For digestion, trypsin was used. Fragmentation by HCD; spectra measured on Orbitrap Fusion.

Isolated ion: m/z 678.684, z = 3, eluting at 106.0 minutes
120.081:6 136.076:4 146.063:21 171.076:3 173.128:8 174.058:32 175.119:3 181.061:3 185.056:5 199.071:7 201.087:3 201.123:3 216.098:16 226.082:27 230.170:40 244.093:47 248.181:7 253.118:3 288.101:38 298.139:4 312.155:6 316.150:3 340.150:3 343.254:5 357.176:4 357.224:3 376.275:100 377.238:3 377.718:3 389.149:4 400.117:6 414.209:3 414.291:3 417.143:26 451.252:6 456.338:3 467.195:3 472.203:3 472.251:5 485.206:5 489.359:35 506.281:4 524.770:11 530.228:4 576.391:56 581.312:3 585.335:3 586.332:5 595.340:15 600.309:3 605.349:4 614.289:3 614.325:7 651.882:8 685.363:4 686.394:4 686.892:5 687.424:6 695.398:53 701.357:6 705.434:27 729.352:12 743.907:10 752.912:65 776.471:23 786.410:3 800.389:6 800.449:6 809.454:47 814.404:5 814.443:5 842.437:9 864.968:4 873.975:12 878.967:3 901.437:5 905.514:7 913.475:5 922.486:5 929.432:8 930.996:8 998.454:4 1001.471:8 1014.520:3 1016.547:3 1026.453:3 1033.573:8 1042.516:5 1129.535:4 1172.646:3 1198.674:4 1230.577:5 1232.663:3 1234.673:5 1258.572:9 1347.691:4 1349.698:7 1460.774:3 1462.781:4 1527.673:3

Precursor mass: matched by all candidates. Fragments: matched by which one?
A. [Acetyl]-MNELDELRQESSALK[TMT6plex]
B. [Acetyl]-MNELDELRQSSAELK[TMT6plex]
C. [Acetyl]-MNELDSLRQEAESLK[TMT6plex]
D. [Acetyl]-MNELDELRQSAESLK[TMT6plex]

The answer is C. The counts of b and y ions that match are 11 for A, 13 for B, 21 for C and 15 for D.

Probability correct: 99%
Peak labels:
y1 376.275
y2 489.359
y3 576.391
y4 705.434
y5 776.471
y6 905.514
y7 1033.573
y8(2+) 595.340
y9(2+) 651.882
y10(2+) 695.398
y11(2+) 752.912
y12(2+) 809.454
y13(2+) 873.975
y14(2+) 930.996
b1 174.058
b2 288.101
b3 417.143
b4 530.228
b8 1001.471
b9 1129.535
b10 1258.572
y4-18 687.424
y7-17 1016.547
y8-17 1172.646
y8-18(2+) 586.332
y10-18(2+) 686.394
y11-18(2+) 743.907
y12-18(2+) 800.449
y13-18(2+) 864.968
y14-17(2+) 922.486
b3-17 400.117
b13-18 1527.673
a1 146.063
a3 389.149
a10 1230.577
internal-SL-28 173.128
internal-EA 201.087
internal-SL 201.123
internal-NE-28 216.098
internal-NE-18 226.082
internal-NE 244.093
internal-LDS-18 298.139
internal-LDS 316.150
internal-NEL 357.176
internal-SLR 357.224
internal-RQE 414.209
internal-NELD 472.203
internal-DSLR 472.251
intact tag 230.170
y10-18(2+) isotope 686.892